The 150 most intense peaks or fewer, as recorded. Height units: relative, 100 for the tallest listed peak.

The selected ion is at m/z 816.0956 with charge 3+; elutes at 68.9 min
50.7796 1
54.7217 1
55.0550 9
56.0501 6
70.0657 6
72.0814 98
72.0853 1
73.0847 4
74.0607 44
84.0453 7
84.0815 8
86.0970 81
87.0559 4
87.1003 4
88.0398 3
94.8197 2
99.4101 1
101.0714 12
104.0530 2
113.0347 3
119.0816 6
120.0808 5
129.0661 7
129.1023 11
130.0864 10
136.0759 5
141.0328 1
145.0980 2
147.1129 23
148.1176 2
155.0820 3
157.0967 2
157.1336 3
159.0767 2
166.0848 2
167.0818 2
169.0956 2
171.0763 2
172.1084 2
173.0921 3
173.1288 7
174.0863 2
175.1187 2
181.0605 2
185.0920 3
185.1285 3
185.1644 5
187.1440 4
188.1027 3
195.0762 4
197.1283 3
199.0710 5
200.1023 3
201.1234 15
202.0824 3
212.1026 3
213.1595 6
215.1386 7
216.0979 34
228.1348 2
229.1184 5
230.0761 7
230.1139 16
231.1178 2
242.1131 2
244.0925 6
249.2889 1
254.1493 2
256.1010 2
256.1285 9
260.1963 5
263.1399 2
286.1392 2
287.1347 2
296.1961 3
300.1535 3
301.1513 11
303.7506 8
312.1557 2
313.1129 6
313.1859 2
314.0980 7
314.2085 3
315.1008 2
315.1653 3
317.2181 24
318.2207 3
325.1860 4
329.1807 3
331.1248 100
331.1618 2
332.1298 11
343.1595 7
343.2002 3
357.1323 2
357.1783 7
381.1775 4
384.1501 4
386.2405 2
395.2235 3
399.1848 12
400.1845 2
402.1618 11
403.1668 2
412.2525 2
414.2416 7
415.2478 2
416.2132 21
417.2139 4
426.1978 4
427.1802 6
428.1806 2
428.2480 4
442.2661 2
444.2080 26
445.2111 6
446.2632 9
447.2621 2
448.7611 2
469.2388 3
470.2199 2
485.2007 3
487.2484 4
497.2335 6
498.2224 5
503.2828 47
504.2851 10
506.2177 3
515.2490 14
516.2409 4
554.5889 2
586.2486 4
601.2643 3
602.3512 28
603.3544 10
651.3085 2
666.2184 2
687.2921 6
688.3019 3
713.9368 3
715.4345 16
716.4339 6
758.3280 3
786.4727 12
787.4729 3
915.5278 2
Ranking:
1. TNDIAGDGTTTATVLTQAIVGEGLK (99%)
Mods: none | Formula: C103H176N28O40 | Calculated mass: 2445.2599 Da | Precursor error: +2.1 ppm | Share of listed intensity explained: 83% | Cleavages seen: 13 of 24 | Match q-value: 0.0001 | Taxon: Fructobacillus tropaeoli | Measured neutral mass: 2445.265 Da | Order not fixed by the main ion series: T1-N2, G6-D7, G8-Q17
Peak labels: y1 (147.1129); y1++ (74.0607); y2 (260.1963); y3 (317.2181); y4 (446.2632); y5 (503.2828); y6 (602.3512); y7 (715.4345); y8 (786.4727); b2 (216.0979); b3 (331.1248); b4 (444.2080); b5 (515.2490); b7 (687.2921); y1-H2O (129.1023); y1-NH3 (130.0864); y4-H2O (428.2480); y9-H2O++ (448.7611); b2-NH3 (199.0710); b3-H2O (313.1129); b3-NH3 (314.0980); b4-H2O (426.1978); b4-NH3 (427.1802); b5-H2O (497.2335); b5-NH3 (498.2224); a2 (188.1027); a4 (416.2132); a5 (487.2484); AG internal (129.0661); TA-CO internal (145.0980); TA-H2O internal (155.0820); VG internal (157.0967); IA-CO internal (157.1336); GT internal (159.0767); QA-CO internal (172.1084); TA internal (173.0921); TV-CO internal (173.1288); IA internal (185.1285); VL-CO internal (185.1644); LT-CO internal (187.1440); LT-H2O internal (197.1283); QA internal (200.1023); TV internal (201.1234); ND-CO internal (202.0824); TQ-H2O internal (212.1026); VL internal (213.1595); LT internal (215.1386); DI internal (229.1184); ND internal (230.0761); TQ internal (230.1139); AGD internal (244.0925); VGE internal (286.1392); TVL-H2O internal (296.1961); DIA internal (300.1535); TQA internal (301.1513); QAI internal (313.1859); TVL internal (314.2085); LTQ-H2O internal (325.1860); NDI internal (343.1595); LTQ internal (343.2002); DIAG internal (357.1783); QAIV internal (412.2525); VLTQ internal (442.2661); Imm-V (72.0814); Imm-E-H2O (84.0453); Imm-K-NH3 (84.0815); Imm-L/I (86.0970); Imm-N (87.0559); Imm-D (88.0398); Imm-Q (101.0714); Imm-V isotope (73.0847); Imm-L/I isotope (87.1003); y1 isotope (148.1176); TQ internal isotope (231.1178); b3-NH3 isotope (315.1008); y3 isotope (318.2207); b3 isotope (332.1298); a4 isotope (417.2139); b4-NH3 isotope (428.1806); b4 isotope (445.2111); y4 isotope (447.2621); y5 isotope (504.2851); y6 isotope (603.3544); b7 isotope (688.3019); y7 isotope (716.4339); y8 isotope (787.4729)

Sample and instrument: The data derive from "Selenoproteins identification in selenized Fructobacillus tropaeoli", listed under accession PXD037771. The sample derives from Fructobacillus tropaeoli. The study examines how the lactic acid bacterium Fructobacillus tropaeoli CRL 2034 makes selenoproteins. Cells were grown with 0 or 5 ppm selenium, and their cell-free extracts were separated by size-exclusion chromatography with selenium detection by ICP-MS. The main selenium peak was then digested and analysed by shotgun proteomics. Recorded for this sample: strain: CRL 2034; material: cell-free extract; medium: MRSf; time: 24 h growth; extract: size-exclusion chromatography selenium peak fraction, trypsin digest. Proteins were cut into peptides with trypsin. Instrument: Q Exactive HF (fragmentation by HCD).